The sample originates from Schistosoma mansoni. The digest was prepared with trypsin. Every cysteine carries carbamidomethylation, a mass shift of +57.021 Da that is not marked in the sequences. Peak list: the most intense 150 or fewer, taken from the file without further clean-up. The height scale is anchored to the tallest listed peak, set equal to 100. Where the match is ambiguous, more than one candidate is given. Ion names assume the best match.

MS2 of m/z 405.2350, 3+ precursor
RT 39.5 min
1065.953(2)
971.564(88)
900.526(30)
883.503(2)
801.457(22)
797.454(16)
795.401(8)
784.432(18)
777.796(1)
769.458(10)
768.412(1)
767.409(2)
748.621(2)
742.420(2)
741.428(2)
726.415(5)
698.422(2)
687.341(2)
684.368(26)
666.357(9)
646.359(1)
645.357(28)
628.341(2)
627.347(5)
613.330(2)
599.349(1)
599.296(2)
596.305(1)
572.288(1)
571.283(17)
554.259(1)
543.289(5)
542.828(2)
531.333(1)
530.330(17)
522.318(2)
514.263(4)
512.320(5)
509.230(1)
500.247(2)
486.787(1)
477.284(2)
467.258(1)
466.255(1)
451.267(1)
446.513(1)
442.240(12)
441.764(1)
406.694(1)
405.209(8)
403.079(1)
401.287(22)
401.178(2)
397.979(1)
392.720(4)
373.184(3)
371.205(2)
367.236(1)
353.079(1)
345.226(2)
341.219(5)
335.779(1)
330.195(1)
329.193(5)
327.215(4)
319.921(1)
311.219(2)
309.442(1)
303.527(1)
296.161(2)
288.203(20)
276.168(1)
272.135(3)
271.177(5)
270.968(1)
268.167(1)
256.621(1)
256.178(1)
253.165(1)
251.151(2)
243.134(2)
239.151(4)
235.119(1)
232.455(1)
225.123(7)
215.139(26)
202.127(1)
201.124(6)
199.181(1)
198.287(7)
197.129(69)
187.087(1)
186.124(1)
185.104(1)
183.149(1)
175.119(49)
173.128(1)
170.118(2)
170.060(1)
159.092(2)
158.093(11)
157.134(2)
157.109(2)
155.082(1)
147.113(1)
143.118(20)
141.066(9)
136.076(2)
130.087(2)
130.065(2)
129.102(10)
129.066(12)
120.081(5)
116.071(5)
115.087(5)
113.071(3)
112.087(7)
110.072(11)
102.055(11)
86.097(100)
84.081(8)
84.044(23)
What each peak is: 84.044 -> E-H2O immonium, 86.097 -> L/I immonium, 102.055 -> a1, 112.087 -> R-NH3 immonium, 157.109 -> y1-H2O, 158.093 -> y1-NH3, 175.119 -> y1, 215.139 -> a2, 225.123 -> b2-H2O, 243.134 -> b2, 256.178 -> int VR, 271.177 -> y2-NH3, 272.135 -> int RD, 276.168 -> b5-H2O 2+, 288.203 -> y2, 296.161 -> b3-H2O, 327.215 -> int AVR, 371.205 -> int VRD, 392.720 -> y6-NH3 2+, 401.178 -> int RDE, 401.287 -> y3, 441.764 -> y7-H2O 2+, 442.240 -> int AVRD, 477.284 -> y8-H2O 2+, 500.247 -> int VRDE, 512.320 -> y4-H2O, 514.263 -> int RDEL, 530.330 -> y4, 531.333 -> y4 13C, 542.828 -> y9 2+, 627.347 -> y5-H2O, 645.357 -> y5, 646.359 -> y5 13C, 666.357 -> b6-H2O, 684.368 -> b6, 784.432 -> y6-NH3, 795.401 -> b7-H2O, 801.457 -> y6, 883.503 -> y7-NH3, 900.526 -> y7, 971.564 -> y8
Rank 1: ELAVRDELIR (0.99)
PTMs: none
Elemental formula: C52H92N16O17
Share of listed intensity explained: 64%
Backbone bonds with an ion: 9 of 9
From protein: Spectrin beta chain (A0A3Q0KNV9)
Residues: 406-415
Order not shown by the fragments: none